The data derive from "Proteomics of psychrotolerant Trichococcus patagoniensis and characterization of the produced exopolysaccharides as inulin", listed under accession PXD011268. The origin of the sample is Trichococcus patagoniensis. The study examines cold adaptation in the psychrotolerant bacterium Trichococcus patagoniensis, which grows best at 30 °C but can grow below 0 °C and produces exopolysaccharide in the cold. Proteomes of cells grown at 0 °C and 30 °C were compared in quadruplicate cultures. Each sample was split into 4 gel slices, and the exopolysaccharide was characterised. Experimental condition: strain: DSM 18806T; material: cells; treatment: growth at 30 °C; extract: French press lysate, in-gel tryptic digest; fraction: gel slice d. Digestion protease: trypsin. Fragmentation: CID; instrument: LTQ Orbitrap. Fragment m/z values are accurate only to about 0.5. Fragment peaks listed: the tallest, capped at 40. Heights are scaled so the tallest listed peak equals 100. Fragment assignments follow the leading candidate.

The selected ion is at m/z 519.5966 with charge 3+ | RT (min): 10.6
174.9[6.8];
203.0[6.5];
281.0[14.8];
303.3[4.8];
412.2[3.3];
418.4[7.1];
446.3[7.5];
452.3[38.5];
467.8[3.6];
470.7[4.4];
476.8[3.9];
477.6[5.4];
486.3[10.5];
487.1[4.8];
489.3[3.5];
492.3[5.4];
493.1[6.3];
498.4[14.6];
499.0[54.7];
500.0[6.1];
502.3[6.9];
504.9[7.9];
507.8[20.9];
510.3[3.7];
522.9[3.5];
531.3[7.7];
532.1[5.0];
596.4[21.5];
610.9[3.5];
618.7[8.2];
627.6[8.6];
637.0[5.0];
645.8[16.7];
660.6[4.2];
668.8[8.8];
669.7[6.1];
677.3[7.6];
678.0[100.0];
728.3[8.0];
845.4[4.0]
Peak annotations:
- b2, 203.0
- y2, 303.3
- y3, 418.4
- y11³⁺, 452.3
- y12³⁺, 486.3
- y9²⁺, 522.9
- y4, 531.3
- y10²⁺, 596.4
- b11-H2O²⁺, 618.7
- b11²⁺, 627.6
- y11-H2O²⁺, 668.8
- y11²⁺, 678.0
- y12²⁺, 728.3
- y7, 845.4
Suggested sequence: TTYM[Oxidation]AKANEIDRK (99%)
Calculated mass: 1555.7664 Da
Error: +1.0 ppm
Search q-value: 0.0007
Protein: Large ribosomal subunit protein uL13 (rplM, A0A2T5IHD5)
Position in protein: 3-15
Organism: Trichococcus patagoniensis
Measured neutral mass: 1555.768 Da
Residues whose order the peaks leave open: A5-K6, A7-E9, R12-K13